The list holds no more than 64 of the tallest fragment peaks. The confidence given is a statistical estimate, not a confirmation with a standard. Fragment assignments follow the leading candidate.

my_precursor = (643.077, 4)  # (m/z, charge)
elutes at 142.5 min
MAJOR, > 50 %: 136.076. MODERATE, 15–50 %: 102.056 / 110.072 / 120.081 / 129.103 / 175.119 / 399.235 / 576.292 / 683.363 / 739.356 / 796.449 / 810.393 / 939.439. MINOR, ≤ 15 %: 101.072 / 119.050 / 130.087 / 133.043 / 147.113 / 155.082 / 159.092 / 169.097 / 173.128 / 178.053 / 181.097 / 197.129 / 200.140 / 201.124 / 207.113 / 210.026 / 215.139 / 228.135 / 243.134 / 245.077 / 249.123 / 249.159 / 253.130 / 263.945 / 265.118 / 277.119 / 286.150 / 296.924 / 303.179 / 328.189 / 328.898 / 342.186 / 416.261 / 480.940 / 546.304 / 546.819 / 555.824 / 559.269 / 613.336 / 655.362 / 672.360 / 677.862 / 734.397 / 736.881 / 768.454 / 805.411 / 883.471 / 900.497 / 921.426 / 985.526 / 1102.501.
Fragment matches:
- 101.07: Imm-Q
- 102.06: Imm-E
- 110.07: Imm-H
- 120.08: Imm-F
- 133.04: Imm-C(cam)
- 136.08: Imm-Y
- 173.13: internal-IS-CO
- 175.12: y1
- 201.12: internal-IS
- 215.14: internal-LE-CO
- 243.13: internal-LE
- 245.08: internal-DE
- 249.12: internal-EF-CO
- 277.12: internal-EF
- 286.15: y2-NH3
- 303.18: y2
- 342.19: b5 2+
- 399.24: b3
- 416.26: y3
- 546.30: b4
- 546.82: b9-H2O 2+
- 555.82: b9 2+
- 559.27: y4-NH3
- 576.29: y4
- 613.34: b10 2+
- 677.86: b11 2+
- 683.36: b5
- 734.40: b12 2+
- 739.36: y5
- 768.45: a6
- 796.45: b6
- 810.39: y6
- 883.47: b7
- 921.43: y7-H2O
- 939.44: y7
- 1102.50: y8
Peptide call: RLEFHISKVDELYEAYC(cam)IQR (confidence 99%)
Intensity explained: 72% | Protein's organism: Homo sapiens | Measured neutral mass: 2568.279 Da

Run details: The analysed material came from Homo sapiens. Conditions of this sample: material: peripheral blood mononuclear cells; treatment: inflammatory stimulation plus dexamethasone; extract: cytoplasmic proteins. Digested with trypsin. The data were collected using HCD fragmentation.